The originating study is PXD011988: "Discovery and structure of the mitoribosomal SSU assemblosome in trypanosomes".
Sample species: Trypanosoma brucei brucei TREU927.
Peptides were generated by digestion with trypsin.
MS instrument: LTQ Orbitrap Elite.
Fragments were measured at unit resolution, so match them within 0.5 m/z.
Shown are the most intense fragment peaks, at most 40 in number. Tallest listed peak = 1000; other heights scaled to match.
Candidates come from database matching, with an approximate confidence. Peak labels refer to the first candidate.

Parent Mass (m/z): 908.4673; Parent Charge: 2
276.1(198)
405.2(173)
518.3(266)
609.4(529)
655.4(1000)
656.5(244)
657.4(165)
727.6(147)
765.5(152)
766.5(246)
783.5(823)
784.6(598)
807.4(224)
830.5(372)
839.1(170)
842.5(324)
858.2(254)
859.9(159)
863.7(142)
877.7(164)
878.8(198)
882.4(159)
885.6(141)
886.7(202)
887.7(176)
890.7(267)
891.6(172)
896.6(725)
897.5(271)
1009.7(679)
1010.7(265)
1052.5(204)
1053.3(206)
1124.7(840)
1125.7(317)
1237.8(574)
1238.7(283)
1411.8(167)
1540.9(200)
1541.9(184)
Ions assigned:
mz,ion
276.1,y2 +TR
405.2,y3 +E
518.3,y4 +L
655.4,y5 +H
783.5,y6 +Q
896.6,y7 +L
1009.7,y8 +L
1124.7,y9 +D
1237.8,y10 +I
727.6,y12²⁺ +SE
858.2,y14²⁺ +FN
807.4,b7
1411.8,b12
1540.9,b13 +E
765.5,y6-H2O
766.5,y6-NH3
656.5,y5 13C
897.5,y7 13C
1010.7,y8 13C
1125.7,y9 13C
1238.7,y10 13C
1541.9,b13 13C
Sequence: TFNSEIDLLQHLETR, probability 0.99
Modified residues: none
Theoretical neutral mass: 1814.9163 Da
Error: +2.1 ppm
Matched intensity: 65%
Bond coverage: 11 of 14
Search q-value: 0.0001
Protein's organism: Trypanosoma brucei
Neutral mass: 1814.920 Da
Residues whose order the peaks leave open: F2-N3, S4-E5, T14-R15